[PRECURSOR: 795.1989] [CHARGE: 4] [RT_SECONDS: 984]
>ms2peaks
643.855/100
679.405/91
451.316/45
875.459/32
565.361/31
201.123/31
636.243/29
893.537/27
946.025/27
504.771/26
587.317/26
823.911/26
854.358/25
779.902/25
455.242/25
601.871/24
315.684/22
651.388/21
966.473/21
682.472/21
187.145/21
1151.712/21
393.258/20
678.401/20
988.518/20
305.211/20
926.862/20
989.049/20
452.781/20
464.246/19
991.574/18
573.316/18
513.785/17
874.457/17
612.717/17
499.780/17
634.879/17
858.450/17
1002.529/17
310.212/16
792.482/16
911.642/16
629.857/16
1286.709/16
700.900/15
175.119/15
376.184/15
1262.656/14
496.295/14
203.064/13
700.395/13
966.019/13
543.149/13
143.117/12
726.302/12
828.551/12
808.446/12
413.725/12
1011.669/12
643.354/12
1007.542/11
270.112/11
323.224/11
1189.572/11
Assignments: 643.86 b9^2, 679.41 y4, 451.32 y1, 565.36 y2, 893.54 y6, 504.77 b7-H2O^2, 587.32 b8^2, 455.24 b6-H2O^2, 601.87 y9^2, 988.52 b15^2, 305.21 tag ion, 464.25 b6^2, 513.79 b7^2, 310.21 int PLV, 792.48 y5, 1286.71 b9, 700.90 b10^2 isotope, 700.40 b10^2, 808.45 b12-H2O^2, 413.73 b5^2
Putative IDs: {"[TMTpro]-ESHPATVFILFSDLNPLVTLGGNK[TMTpro]": "very high"}
Modifications: a TMTpro tag on the N-terminus and a TMTpro tag on K24
Molecular formula: C134[13C]14H235N31[15N]4O41
Precursor error: -2.1 ppm
Matched intensity: 42%
Cleavages seen: 12 of 23
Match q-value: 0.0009
Protein: NAD-capped RNA hydrolase NUDT12 (NUDT12, Q9BQG2)
Species: Homo sapiens
Neutral mass: 3176.766 Da

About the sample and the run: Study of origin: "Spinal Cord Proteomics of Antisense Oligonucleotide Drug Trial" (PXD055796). Organism of origin: Homo sapiens. Conditions of this sample: run type: fraction series; material: spinal cord tissue; extract: high-pH reversed-phase peptide fraction; fraction: 43. The protease used was trypsin. Measured on Orbitrap Astral (HCD).